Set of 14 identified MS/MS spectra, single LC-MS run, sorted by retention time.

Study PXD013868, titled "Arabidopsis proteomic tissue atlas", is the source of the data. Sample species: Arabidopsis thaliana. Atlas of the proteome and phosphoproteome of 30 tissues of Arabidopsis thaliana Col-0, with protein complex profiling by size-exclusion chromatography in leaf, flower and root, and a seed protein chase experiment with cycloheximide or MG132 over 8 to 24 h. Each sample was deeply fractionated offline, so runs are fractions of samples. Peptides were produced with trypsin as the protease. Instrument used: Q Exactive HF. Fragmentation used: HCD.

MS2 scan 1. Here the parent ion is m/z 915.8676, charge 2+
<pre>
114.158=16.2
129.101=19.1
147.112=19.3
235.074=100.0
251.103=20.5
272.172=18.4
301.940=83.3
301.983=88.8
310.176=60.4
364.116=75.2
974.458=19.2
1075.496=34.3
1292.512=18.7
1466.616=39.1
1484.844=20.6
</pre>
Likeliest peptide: M(+15.99)SESSGC(+57.02)TGSDLYEYK with an M+1 precursor
Chance of being right: 90%
Labelled peaks: 129.101 = y1-H2O+, 147.112 = y1+, 235.074 = b2+, 310.176 = y2+, 364.116 = b3+, 974.458 = y8+, 1075.496 = y9+, 1466.616 = y13+

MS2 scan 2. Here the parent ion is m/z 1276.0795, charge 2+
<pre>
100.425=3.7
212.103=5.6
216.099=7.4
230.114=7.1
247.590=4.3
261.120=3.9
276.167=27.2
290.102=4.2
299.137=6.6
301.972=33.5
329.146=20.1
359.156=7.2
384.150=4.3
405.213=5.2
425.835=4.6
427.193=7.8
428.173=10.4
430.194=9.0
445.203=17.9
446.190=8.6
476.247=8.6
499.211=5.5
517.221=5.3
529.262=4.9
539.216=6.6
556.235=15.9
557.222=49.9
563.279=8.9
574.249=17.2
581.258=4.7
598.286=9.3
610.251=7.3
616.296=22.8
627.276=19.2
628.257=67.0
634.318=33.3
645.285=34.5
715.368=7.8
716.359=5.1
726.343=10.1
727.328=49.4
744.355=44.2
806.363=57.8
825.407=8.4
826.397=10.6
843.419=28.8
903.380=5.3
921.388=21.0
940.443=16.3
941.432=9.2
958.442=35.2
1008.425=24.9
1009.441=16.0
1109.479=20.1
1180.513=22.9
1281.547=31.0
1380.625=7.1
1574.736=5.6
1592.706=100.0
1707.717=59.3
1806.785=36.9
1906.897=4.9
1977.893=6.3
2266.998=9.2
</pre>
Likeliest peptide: QSTQEAVVDPDVTATSN(+0.98)GDASAETR with an M+1 precursor
Chance of being right: 90%
Labelled peaks: 212.103 = internal TQ-H2O, 216.099 = b2+, 230.114 = internal TQ, 276.167 = y2+, 299.137 = b3-H2O+, 329.146 = internal QEA, 359.156 = internal TQE, 405.213 = y3+, 427.193 = b4-H2O+, 428.173 = b4-NH3+, 430.194 = internal TQEA, 445.203 = b4+, 446.190 = internal STQE, 476.247 = y4+, 556.235 = b5-H2O+, 557.222 = b5-NH3+, 563.279 = y5+, 574.249 = b5+, 616.296 = y6-H2O+, 627.276 = b6-H2O+, 628.257 = b6-NH3+, 634.318 = y6+, 645.285 = b6+, 716.359 = a7+, 726.343 = b7-H2O+, 727.328 = b7-NH3+, 744.355 = b7+, 806.363 = y8+, 825.407 = b8-H2O+, 826.397 = b8-NH3+, 843.419 = b8+, 903.380 = y9-H2O+, 921.388 = y9+, 940.443 = b9-H2O+, 941.432 = b9-NH3+, 958.442 = b9+, 1008.425 = y10+, 1109.479 = y11+, 1180.513 = y12+, 1281.547 = y13+, 1380.625 = y14+, 1592.706 = y16+, 1707.717 = y17+, 1806.785 = y18+

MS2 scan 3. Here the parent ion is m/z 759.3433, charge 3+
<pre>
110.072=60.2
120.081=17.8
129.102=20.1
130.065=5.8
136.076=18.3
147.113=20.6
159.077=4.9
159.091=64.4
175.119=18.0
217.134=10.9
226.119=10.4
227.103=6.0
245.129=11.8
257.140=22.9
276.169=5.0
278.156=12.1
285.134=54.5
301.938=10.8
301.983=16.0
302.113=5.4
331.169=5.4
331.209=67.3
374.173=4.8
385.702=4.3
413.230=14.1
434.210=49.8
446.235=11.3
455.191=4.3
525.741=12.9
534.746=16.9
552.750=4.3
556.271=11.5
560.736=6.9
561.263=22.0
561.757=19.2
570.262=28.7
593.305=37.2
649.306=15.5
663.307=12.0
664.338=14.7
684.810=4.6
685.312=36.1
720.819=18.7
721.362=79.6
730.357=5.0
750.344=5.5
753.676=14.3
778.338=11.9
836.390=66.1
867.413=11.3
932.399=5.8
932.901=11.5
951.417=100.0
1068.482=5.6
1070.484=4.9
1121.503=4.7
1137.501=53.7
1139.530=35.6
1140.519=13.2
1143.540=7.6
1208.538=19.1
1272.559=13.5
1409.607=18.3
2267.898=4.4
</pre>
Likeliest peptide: HFKPQGGN(+0.98)GGSAWDDGAFDGVR
Chance of being right: 90%
Precursor mass error: +1.7 ppm
Labelled peaks: 110.072 = immonium H, 120.081 = immonium F, 159.077 = internal SA, 159.091 = immonium W, 175.119 = y1+, 226.119 = internal PQ, 257.140 = a2+, 276.169 = internal FK, 285.134 = b2+, 302.113 = internal WD, 331.209 = y3+, 413.230 = b3+, 434.210 = b8++, 446.235 = y4+, 455.191 = internal PQGGN(+0.98), 525.741 = b11-H2O++, 534.746 = b11++, 560.736 = y10-NH3++, 561.263 = b12-H2O++, 561.757 = b12-NH3++, 570.262 = b12++, 593.305 = y5+, 663.307 = b13++, 664.338 = y6+, 720.819 = b14++, 721.362 = y7+, 753.676 = p-NH3+++, 778.338 = b15++, 836.390 = y8+, 867.413 = b8+, 932.399 = y19++, 932.901 = y19++ isotope, 951.417 = y9+, 1068.482 = b11+, 1121.503 = b12-H2O+, 1137.501 = y10+, 1139.530 = b12+, 1208.538 = y11+, 1409.607 = y14+

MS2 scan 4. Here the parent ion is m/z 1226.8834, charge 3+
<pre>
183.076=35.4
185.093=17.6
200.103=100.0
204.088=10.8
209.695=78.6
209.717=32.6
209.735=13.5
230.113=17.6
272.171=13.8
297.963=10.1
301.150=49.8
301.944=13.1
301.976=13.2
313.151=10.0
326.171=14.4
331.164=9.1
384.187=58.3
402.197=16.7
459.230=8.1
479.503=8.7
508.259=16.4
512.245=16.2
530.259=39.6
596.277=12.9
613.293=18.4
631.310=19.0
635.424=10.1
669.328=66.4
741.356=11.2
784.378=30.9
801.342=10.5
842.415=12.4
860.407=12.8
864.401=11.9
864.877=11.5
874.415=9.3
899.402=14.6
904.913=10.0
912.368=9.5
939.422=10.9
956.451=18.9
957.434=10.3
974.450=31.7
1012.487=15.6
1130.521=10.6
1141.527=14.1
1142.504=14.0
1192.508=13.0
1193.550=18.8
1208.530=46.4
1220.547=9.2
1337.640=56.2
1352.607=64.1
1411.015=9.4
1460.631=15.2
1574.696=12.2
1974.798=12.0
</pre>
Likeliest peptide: AQTTQTQTNPSSDDTSSSLSSSEPVELDFESHHK with an M+1 precursor
Chance of being right: 90%
Labelled peaks: 183.076 = b2-NH3+, 185.093 = internal PS, 200.103 = b2+, 230.113 = internal QT, 301.150 = b3+, 313.151 = internal TNP, 326.171 = internal EPV, 331.164 = internal QTT, 384.187 = b4-H2O+, 402.197 = b4+, 508.259 = y4+, 512.245 = b5-H2O+, 530.259 = b5+, 613.293 = b6-H2O+, 631.310 = b6+, 669.328 = y11++, 741.356 = b7-H2O+, 784.378 = y6+, 842.415 = b8-H2O+, 860.407 = b8+, 864.401 = y15++, 899.402 = y7+, 956.451 = b9-H2O+, 957.434 = b9-NH3+, 974.450 = b9+, 1012.487 = y8+, 1141.527 = y9+, 1208.530 = y22-NH3++, 1220.547 = p-H2O+++, 1337.640 = y11+, 1352.607 = y25++, 1574.696 = y29++

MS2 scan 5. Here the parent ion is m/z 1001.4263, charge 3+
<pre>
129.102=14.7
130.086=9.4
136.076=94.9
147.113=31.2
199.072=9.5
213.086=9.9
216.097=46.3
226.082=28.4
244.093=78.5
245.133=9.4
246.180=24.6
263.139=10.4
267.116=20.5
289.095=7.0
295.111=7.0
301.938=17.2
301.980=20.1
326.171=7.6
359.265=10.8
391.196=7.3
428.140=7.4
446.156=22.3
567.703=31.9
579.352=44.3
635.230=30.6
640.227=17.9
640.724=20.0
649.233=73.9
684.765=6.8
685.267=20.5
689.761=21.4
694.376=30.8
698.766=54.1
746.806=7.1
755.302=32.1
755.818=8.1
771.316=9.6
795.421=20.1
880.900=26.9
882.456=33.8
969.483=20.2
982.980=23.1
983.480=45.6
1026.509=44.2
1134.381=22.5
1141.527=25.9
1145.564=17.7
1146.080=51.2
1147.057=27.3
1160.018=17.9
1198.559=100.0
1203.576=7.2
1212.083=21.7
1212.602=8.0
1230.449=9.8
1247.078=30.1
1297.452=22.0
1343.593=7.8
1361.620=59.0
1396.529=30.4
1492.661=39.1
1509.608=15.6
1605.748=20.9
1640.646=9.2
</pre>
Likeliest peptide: SEC(+57.02)HSGSTC(+57.02)QYVIMYGDGSSTN(+0.98)GYLVK with an M+1 precursor
Chance of being right: 90%
Labelled peaks: 129.102 = y1-H2O+, 130.086 = y1-NH3+, 136.076 = immonium Y, 147.113 = y1+, 199.072 = b2-H2O+, 245.133 = internal IM, 246.180 = y2+, 263.139 = internal YV, 267.116 = internal MY-CO, 289.095 = internal C(+57.02)Q, 295.111 = internal MY, 359.265 = y3+, 391.196 = internal QYV, 567.703 = b10++, 579.352 = y5+, 640.724 = b11-NH3++, 649.233 = b11++, 689.761 = b12-H2O++, 694.376 = y6+, 698.766 = b12++, 755.302 = b13++, 795.421 = y7+, 882.456 = y8+, 969.483 = y9+, 1026.509 = y10+, 1134.381 = b10+, 1141.527 = y11+, 1198.559 = y12+, 1297.452 = b11+, 1343.593 = y13-H2O+, 1361.620 = y13+, 1396.529 = b12+, 1492.661 = y14+, 1509.608 = b13+, 1605.748 = y15+, 1640.646 = b14+

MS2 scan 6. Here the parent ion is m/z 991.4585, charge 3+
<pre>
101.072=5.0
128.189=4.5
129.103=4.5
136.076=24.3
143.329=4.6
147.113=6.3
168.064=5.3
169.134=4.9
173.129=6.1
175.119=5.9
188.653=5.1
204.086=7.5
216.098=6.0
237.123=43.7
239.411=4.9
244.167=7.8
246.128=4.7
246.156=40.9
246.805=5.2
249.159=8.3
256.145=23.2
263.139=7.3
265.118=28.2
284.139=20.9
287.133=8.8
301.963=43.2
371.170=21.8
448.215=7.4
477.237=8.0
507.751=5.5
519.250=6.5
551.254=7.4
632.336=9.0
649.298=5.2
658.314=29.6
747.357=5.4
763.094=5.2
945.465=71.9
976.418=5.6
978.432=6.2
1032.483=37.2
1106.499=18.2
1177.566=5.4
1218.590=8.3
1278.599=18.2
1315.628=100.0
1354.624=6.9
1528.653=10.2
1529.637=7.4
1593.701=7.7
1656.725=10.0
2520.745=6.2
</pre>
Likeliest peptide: TYSQAPVDHM(+15.99)PDGIQPWSPTDLASDAR with an M+1 precursor
Chance of being right: 98%
Labelled peaks: 101.072 = immonium Q, 136.076 = immonium Y, 175.119 = y1+, 216.098 = y4-NH3++, 237.123 = a2+, 246.156 = y2+, 256.145 = internal PW-CO, 265.118 = b2+, 284.139 = internal PW, 287.133 = internal SQA, 371.170 = internal PWS, 448.215 = y4+, 507.751 = y10-H2O++, 519.250 = y5+, 551.254 = b5+, 632.336 = y6+, 658.314 = y12++, 747.357 = b7+, 945.465 = y9+, 978.432 = y18-NH3++, 1032.483 = y10+, 1218.590 = y11+, 1315.628 = y12+, 1354.624 = b25-H2O++, 1528.653 = b14+, 1656.725 = b15+

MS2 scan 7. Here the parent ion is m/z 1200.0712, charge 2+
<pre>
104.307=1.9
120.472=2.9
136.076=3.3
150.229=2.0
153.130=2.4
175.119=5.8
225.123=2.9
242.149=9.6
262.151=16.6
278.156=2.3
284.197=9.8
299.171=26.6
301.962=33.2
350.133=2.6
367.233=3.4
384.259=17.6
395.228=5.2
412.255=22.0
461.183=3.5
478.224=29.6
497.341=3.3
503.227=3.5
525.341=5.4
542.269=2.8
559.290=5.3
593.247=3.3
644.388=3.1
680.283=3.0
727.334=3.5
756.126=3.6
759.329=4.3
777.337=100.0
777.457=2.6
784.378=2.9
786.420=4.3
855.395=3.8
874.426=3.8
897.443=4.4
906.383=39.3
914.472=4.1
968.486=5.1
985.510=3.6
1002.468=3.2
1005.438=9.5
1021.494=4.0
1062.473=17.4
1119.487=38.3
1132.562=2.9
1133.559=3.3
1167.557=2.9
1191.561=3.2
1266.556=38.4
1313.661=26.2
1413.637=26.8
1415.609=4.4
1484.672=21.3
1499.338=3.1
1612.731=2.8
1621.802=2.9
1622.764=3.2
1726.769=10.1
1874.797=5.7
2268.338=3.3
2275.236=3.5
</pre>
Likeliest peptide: IQGLIM(+15.99)NQAFFGGVEPSDSESR with an M+1 precursor
Chance of being right: 99%
Labelled peaks: 175.119 = y1+, 225.123 = b2-NH3+, 242.149 = b2+, 262.151 = y2+, 284.197 = internal GLI, 299.171 = b3+, 384.259 = a4+, 395.228 = b4-NH3+, 412.255 = b4+, 461.183 = internal M(+15.99)NQA, 478.224 = y4+, 497.341 = a5+, 503.227 = internal IM(+15.99)NQ, 525.341 = b5+, 593.247 = y5+, 680.283 = y6+, 759.329 = y7-H2O+, 777.337 = y7+, 786.420 = b7+, 897.443 = b8-NH3+, 906.383 = y8+, 914.472 = b8+, 968.486 = b9-NH3+, 985.510 = b9+, 1005.438 = y9+, 1062.473 = y10+, 1119.487 = y11+, 1132.562 = b10+, 1133.559 = b10+ isotope, 1266.556 = y12+, 1413.637 = y13+, 1484.672 = y14+, 1612.731 = y15+, 1621.802 = b15+, 1726.769 = y16+

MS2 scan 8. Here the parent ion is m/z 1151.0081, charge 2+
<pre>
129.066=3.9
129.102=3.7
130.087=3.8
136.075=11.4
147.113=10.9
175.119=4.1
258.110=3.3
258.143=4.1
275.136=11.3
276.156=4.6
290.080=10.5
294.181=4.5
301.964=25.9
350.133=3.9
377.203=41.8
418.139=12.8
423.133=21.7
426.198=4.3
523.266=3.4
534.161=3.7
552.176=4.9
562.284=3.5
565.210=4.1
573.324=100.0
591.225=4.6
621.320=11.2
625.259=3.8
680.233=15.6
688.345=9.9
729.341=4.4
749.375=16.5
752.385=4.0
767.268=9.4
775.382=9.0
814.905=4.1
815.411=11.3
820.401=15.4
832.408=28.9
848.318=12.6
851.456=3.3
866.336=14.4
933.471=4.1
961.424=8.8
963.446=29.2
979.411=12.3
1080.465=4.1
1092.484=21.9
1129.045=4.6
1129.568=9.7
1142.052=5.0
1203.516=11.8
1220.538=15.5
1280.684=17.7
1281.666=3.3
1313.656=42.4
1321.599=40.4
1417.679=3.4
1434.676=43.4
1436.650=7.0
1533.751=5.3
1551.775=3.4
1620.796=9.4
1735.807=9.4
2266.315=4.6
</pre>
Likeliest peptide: GAEC(+57.02)FDSVLTQEMGSDPVTEK with an M+1 precursor
Chance of being right: 99%
Labelled peaks: 129.066 = b2+, 129.102 = y1-H2O+, 130.087 = y1-NH3+, 147.113 = y1+, 258.110 = b3+, 258.143 = y2-H2O+, 276.156 = y2+, 290.080 = internal EC(+57.02), 350.133 = internal FDS, 377.203 = y3+, 418.139 = b4+, 423.133 = internal C(+57.02)FD, 552.176 = internal EC(+57.02)FD, 565.210 = b5+, 573.324 = y5+, 680.233 = b6+, 688.345 = y6+, 767.268 = b7+, 775.382 = y7+, 832.408 = y8+, 848.318 = b8-H2O+, 866.336 = b8+, 963.446 = y9+, 979.411 = b9+, 1080.465 = b10+, 1092.484 = y10+, 1203.516 = y11-NH3+, 1220.538 = y11+, 1321.599 = y12+, 1434.676 = y13+, 1533.751 = y14+, 1620.796 = y15+, 1735.807 = y16+

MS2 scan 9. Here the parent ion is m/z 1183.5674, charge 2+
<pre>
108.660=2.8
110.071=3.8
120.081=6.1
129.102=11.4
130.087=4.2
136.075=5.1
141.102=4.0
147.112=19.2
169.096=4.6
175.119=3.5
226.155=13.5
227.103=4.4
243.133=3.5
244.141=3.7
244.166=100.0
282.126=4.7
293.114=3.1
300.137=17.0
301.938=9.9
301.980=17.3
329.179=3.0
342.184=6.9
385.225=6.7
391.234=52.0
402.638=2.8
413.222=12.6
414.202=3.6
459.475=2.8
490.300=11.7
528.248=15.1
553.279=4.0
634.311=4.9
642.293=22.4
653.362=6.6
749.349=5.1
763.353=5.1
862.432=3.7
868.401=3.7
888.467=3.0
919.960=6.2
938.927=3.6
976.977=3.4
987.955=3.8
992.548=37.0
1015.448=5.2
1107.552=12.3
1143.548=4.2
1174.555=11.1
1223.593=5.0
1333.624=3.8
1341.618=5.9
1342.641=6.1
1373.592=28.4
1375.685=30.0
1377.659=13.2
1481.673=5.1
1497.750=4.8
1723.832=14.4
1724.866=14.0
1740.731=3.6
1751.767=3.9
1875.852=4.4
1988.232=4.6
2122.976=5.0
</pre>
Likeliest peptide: APMIDNPEFKDDPELYVFPK with an M+1 precursor
Chance of being right: 90%
Labelled peaks: 120.081 = immonium F, 129.102 = y1-H2O+, 130.087 = y1-NH3+, 136.075 = immonium Y, 141.102 = a2+, 147.112 = y1+, 169.096 = b2+, 226.155 = y2-H2O+, 227.103 = internal PE, 243.133 = internal EL, 244.166 = y2+, 282.126 = b3-H2O+, 300.137 = b3+, 342.184 = internal PMI, 385.225 = a4+, 391.234 = y3+, 413.222 = b4+, 490.300 = y4+, 528.248 = b5+, 642.293 = b6+, 653.362 = y5+, 862.432 = y14++, 868.401 = b8+, 976.977 = y16++, 987.955 = b17++, 992.548 = y8+, 1015.448 = b9+, 1107.552 = y9+, 1143.548 = b10+, 1174.555 = p-NH3++, 1373.592 = b12+, 1497.750 = y12+, 1723.832 = y14+, 1875.852 = b16+

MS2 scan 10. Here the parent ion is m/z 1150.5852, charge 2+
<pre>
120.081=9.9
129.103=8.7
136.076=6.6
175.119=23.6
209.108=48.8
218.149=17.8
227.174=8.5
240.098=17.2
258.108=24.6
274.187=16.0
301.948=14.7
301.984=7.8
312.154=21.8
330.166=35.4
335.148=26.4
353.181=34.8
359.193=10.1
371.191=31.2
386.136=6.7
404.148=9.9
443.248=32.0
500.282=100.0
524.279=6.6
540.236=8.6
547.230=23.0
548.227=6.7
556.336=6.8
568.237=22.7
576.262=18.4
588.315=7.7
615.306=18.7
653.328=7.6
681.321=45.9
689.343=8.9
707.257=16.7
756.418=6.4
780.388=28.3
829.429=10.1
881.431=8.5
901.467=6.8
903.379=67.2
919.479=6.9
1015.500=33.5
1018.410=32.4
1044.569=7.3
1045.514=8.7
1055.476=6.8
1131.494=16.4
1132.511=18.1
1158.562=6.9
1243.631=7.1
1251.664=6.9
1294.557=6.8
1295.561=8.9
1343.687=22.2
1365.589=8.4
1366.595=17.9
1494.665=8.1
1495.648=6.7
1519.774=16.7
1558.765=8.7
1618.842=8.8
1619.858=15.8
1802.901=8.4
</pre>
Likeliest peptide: SVEDHIVTSSSLLEILNEDAK with an M+1 precursor
Chance of being right: 90%
Labelled peaks: 129.103 = y1-H2O+, 218.149 = y2+, 568.237 = b5+, 576.262 = y5+, 653.328 = a6+, 681.321 = b6+, 689.343 = y6+, 780.388 = b7+, 881.431 = b8+, 919.479 = b17++, 1044.569 = y9+, 1519.774 = y14+, 1618.842 = y15+, 1619.858 = y15+ isotope

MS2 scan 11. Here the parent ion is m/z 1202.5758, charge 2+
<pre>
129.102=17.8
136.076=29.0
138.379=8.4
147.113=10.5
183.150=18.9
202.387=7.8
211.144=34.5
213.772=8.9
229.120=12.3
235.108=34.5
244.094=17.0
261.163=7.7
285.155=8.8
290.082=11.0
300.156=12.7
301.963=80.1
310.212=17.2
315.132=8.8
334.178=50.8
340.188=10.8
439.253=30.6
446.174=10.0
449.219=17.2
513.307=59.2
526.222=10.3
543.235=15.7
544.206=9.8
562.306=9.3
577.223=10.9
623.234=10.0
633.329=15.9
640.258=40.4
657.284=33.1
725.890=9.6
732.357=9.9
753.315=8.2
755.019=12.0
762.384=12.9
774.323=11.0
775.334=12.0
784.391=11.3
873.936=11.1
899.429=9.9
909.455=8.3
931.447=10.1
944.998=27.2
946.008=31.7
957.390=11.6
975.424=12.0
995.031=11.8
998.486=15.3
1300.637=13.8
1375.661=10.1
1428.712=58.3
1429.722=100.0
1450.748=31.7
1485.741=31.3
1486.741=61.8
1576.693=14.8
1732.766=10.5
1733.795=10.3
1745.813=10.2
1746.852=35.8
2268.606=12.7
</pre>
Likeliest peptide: LDANENPYGPPPEVFEALGNMK with an M+2 precursor
Chance of being right: 99%
Labelled peaks: 129.102 = y1-H2O+, 136.076 = immonium Y, 147.113 = y1+, 229.120 = b2+, 285.155 = internal LGN, 300.156 = b3+, 315.132 = internal ANE, 449.219 = y4+, 526.222 = b5-NH3+, 543.235 = b5+, 562.306 = y5+, 633.329 = y6+, 640.258 = b6-NH3+, 657.284 = b6+, 762.384 = y7+, 909.455 = y8+, 957.390 = b9-NH3+, 1428.712 = y13+, 1429.722 = y13+ isotope, 1485.741 = y14+, 1486.741 = y14+ isotope

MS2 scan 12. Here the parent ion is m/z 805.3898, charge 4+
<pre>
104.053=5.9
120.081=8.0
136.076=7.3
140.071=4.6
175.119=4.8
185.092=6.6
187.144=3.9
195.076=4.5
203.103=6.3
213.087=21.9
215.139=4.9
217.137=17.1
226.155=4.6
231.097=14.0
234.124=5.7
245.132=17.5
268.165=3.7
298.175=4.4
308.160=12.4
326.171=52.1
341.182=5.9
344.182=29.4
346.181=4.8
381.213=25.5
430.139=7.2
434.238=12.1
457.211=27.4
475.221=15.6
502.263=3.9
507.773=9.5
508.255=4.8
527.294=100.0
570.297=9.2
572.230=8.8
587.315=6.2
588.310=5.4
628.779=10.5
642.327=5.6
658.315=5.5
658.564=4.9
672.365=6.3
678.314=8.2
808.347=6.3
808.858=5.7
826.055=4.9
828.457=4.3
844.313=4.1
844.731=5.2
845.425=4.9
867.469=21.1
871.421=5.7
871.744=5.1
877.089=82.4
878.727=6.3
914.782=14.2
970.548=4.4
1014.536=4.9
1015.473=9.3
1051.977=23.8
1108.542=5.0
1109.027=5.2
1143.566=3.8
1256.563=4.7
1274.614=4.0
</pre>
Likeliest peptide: ETIMLPGC(+57.02)DYNHWLIVMEFPKDPAPSR with an M+2 precursor
Chance of being right: 85%
Close rivals: ETIMLPGC(+57.02)DYN(+0.98)HWLIVMEFPKDPAPSR with an M+1 precursor [5%]
Deamidation and a 13C precursor both add about 1 Da.
Labelled peaks for the first candidate: 104.053 = immonium M, 120.081 = immonium F, 136.076 = immonium Y, 175.119 = y1+, 185.092 = internal PS, 187.144 = internal TI-CO, 203.103 = a2+, 213.087 = b2-H2O+, 215.139 = internal TI, 217.137 = internal IM-CO, 226.155 = internal PK, 231.097 = b2+, 245.132 = internal IM, 268.165 = internal LPG, 326.171 = b3-H2O+, 341.182 = internal PKD, 344.182 = b3+, 346.181 = internal TIM, 430.139 = internal PGC(+57.02)D, 434.238 = y8++, 457.211 = b4-H2O+, 475.221 = b4+, 502.263 = internal EFPK, 507.773 = y9++, 527.294 = y5+, 570.297 = b5-H2O+, 588.310 = b5+, 642.327 = y6+, 844.731 = y21+++, 867.469 = y8+, 877.089 = y22+++, 914.782 = y23+++, 1014.536 = y9+, 1274.614 = y11+

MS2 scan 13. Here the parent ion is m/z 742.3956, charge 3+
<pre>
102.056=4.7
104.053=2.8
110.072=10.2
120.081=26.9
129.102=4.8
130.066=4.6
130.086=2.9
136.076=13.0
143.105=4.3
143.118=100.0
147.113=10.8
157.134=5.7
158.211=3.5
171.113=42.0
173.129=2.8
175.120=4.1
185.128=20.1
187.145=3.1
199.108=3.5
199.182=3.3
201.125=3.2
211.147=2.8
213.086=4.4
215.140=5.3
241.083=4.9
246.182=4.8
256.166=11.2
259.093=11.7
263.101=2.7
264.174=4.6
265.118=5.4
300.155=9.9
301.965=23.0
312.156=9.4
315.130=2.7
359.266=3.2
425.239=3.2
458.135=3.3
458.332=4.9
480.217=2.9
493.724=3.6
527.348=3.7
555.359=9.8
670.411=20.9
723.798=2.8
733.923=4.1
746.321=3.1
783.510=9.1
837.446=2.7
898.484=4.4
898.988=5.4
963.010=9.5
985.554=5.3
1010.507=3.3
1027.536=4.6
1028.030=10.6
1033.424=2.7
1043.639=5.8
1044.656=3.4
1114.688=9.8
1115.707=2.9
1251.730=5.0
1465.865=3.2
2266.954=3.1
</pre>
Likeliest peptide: GIEEGC(+57.02)IDVHAFLLPDVLVK with an M+1 precursor
Chance of being right: 99%
Labelled peaks: 102.056 = immonium E, 110.072 = immonium H, 120.081 = immonium F, 129.102 = y1-H2O+, 130.086 = y1-NH3+, 143.118 = a2+, 147.113 = y1+, 171.113 = b2+, 213.086 = internal PD, 241.083 = internal EE-H2O, 246.182 = y2+, 259.093 = internal EE, 300.155 = b3+, 312.156 = internal PDV, 359.266 = y3+, 425.239 = internal LPDV, 458.332 = y4+, 555.359 = y5-H2O+, 670.411 = y6+, 783.510 = y7+, 898.484 = y16++, 898.988 = y16++ isotope, 963.010 = y17++, 1027.536 = y18++, 1028.030 = y18++ isotope, 1043.639 = y9+, 1114.688 = y10+, 1251.730 = y11+, 1465.865 = y13+

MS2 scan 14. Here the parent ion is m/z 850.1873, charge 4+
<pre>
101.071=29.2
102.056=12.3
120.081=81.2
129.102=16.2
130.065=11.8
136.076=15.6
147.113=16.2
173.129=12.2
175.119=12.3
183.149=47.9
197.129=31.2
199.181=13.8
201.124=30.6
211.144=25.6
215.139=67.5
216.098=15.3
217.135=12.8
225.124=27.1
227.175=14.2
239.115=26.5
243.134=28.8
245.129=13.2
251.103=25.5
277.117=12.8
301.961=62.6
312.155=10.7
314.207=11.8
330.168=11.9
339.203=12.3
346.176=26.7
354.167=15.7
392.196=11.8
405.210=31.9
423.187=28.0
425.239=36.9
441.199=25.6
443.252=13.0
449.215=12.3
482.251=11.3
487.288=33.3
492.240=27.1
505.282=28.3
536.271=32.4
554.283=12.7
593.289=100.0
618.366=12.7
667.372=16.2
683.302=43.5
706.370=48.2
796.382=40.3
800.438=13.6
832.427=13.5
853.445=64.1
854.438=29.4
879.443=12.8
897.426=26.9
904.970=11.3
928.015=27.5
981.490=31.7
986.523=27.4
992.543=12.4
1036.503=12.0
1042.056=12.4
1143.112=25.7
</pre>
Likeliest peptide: THSELDLTSQSDVESFFATEKPVYVILAAAK with an M+1 precursor
Chance of being right: 90%
Labelled peaks: 101.071 = immonium Q, 102.056 = immonium E, 120.081 = immonium F, 129.102 = y1-H2O+, 136.076 = immonium Y, 147.113 = y1+, 201.124 = y2-NH3+, 239.115 = b2+, 443.252 = internal LDLT, 449.215 = b8++, 683.302 = b6+, 796.382 = b7+, 897.426 = b8+, 928.015 = y17++, 992.543 = y18++, 1143.112 = y21++